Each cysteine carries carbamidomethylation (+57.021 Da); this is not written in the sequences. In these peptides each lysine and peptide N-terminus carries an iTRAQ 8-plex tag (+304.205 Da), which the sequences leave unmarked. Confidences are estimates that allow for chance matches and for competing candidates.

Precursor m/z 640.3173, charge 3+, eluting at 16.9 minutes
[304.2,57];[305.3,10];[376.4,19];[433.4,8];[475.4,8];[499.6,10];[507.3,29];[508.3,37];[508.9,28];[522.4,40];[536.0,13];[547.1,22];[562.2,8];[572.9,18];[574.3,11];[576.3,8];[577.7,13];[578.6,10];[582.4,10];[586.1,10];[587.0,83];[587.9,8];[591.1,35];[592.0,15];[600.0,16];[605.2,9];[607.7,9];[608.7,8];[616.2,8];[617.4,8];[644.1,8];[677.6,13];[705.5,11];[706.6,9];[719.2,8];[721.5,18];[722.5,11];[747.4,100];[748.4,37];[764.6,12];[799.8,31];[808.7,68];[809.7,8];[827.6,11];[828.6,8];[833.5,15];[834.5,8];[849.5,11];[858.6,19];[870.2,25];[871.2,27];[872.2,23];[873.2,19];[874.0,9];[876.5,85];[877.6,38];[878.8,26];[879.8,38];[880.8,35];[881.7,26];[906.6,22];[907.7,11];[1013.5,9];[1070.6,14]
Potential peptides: not identified

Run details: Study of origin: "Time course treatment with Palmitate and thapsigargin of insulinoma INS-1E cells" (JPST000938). Species of origin: Rattus rattus. Conditions of this sample: material: INS-1E insulinoma cells; strain: INS-1E. The protein sample was treated with trypsin for digestion. Recorded with CID fragmentation (instrument: LTQ Orbitrap Velos). Fragment m/z values are accurate only to about 0.5.